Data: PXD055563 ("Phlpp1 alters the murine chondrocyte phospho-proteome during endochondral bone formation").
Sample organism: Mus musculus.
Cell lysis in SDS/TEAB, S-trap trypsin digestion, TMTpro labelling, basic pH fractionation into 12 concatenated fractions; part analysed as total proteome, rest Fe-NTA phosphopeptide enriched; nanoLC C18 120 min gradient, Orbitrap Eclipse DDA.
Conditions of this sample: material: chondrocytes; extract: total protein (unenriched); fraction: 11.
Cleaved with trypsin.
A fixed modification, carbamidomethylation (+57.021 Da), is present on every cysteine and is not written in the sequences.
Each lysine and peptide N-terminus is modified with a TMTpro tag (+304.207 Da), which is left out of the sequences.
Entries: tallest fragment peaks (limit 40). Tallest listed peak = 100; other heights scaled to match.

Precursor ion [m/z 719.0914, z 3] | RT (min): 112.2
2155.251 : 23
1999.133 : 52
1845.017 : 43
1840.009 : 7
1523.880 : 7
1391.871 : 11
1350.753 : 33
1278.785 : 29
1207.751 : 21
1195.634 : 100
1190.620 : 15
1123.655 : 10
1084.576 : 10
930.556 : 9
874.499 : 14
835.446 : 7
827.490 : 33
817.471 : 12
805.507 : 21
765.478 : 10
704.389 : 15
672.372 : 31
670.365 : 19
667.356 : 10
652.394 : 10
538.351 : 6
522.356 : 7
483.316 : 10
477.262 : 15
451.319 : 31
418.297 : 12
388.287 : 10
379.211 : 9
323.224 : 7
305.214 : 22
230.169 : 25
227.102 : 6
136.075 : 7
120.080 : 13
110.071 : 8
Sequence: GDINILLIGDPSVAK and a sodium ion in place of a proton (+21.982 Da), position not fixed by the fragments, probability 0.90
Observed mass: 2154.252 Da
Explained peaks:
2155.251 : 23 "precursor"
1999.133 : 52 "n/a"
1845.017 : 43 "n/a"
1840.009 : 7 "n/a"
1523.880 : 7 "n/a"
1391.871 : 11 "n/a"
1350.753 : 33 "b10"
1278.785 : 29 "n/a"
1207.751 : 21 "n/a"
1195.634 : 100 "n/a"
1190.620 : 15 "n/a"
1123.655 : 10 "n/a"
1084.576 : 10 "n/a"
930.556 : 9 "b6"
874.499 : 14 "n/a"
835.446 : 7 "n/a"
827.490 : 33 "n/a"
817.471 : 12 "b5"
805.507 : 21 "y5"
765.478 : 10 "n/a"
704.389 : 15 "b4"
672.372 : 31 "n/a"
670.365 : 19 "n/a"
667.356 : 10 "n/a"
652.394 : 10 "n/a"
538.351 : 6 "n/a"
522.356 : 7 "y2"
483.316 : 10 "n/a"
477.262 : 15 "b2"
451.319 : 31 "y1"
418.297 : 12 "n/a"
388.287 : 10 "n/a"
379.211 : 9 "n/a"
323.224 : 7 "n/a"
305.214 : 22 "cleaved tag"
230.169 : 25 "n/a"
227.102 : 6 "n/a"
136.075 : 7 "n/a"
120.080 : 13 "n/a"
110.071 : 8 "n/a"